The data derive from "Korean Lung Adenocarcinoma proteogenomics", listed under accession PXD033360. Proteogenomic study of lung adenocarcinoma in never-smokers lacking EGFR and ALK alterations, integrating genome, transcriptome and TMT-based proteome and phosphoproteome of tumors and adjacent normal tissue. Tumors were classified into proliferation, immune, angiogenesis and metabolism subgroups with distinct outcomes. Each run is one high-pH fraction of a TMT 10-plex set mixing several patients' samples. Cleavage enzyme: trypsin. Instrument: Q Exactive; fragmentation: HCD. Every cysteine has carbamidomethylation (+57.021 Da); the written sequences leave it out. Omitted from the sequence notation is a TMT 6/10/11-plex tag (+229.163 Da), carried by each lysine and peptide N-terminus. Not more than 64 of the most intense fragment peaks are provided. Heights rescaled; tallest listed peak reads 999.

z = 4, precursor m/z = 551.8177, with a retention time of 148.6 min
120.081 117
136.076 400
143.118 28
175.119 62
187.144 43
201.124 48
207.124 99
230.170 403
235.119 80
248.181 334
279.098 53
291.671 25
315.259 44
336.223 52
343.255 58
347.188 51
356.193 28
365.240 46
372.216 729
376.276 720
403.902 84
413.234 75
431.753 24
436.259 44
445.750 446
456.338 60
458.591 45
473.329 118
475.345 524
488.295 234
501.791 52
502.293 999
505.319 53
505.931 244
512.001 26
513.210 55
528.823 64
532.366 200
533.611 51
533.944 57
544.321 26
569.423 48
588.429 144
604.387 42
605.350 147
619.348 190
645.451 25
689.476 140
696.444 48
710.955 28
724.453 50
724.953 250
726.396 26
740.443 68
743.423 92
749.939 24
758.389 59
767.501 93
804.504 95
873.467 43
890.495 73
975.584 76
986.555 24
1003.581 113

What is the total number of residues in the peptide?
Peptide length = 14 residues.

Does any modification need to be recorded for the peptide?
No, none to report.

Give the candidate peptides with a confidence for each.
ERIDFLPHYDTLVK
Match probability: 0.98

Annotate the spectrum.
ion	m/z
b6++	502.29
b4++	372.22
y1	376.28
y2	475.35
b5++	445.75
cleaved tag	230.17
imm Y	136.08
b10+++	505.93
b8++	619.35
y3	588.43
y4	689.48
imm F	120.08
b6	1003.58
int PH-CO	207.12
y5	804.50
b4	743.42
int PH	235.12
a6	975.58
b8+++	413.23
b5	890.50
b10++	758.39
int PHYD	513.21
int YD	279.10
b5-NH3	873.47
b4-NH3	726.40
b6-NH3	986.56

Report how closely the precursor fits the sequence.
Calculated m/z: 551.8174; error: +0.5 ppm.

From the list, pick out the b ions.
b4, b5, b6, b8 and b10.

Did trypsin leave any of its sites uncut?
Uncut after R2; total 1.